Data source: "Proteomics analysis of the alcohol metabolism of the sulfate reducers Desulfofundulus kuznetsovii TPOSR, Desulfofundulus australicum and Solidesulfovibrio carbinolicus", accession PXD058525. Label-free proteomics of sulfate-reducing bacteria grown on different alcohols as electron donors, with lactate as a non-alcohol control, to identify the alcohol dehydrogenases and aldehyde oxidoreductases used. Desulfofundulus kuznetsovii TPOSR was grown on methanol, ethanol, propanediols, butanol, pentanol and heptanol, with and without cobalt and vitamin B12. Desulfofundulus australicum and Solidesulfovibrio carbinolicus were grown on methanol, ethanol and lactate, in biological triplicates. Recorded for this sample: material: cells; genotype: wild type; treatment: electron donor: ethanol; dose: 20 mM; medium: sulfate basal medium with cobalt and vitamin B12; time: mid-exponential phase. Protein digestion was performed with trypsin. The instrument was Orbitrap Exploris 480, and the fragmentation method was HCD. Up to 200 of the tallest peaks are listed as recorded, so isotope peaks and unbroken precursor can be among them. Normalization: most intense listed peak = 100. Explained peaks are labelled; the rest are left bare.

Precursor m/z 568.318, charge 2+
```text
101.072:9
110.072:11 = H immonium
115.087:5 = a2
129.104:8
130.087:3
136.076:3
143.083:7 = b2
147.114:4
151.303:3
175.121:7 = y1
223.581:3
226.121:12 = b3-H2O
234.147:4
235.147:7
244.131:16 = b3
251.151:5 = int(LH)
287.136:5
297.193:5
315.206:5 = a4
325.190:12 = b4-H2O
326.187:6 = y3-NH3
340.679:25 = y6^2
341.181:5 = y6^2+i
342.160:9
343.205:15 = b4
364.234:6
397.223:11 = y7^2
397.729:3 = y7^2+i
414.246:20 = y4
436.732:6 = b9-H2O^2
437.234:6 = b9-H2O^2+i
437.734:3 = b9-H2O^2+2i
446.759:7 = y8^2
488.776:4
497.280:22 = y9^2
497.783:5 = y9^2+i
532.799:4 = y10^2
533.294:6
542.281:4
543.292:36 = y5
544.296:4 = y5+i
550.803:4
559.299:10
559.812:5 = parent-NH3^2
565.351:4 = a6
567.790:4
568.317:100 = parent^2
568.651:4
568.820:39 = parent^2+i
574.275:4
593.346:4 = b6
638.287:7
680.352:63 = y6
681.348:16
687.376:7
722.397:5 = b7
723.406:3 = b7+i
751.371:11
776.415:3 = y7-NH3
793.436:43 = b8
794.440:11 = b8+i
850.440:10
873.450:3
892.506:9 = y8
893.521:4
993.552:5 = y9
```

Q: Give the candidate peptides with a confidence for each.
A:
#1 AATVLHEAPAR	near certain, 99%
Likely co-fragmented peptide: ASQVIDGTM(+15.99)AK [z=2] - y1 = 147.114 | b3 = 287.136 | y6 = 638.287 | y7 = 751.371 | y8 = 850.440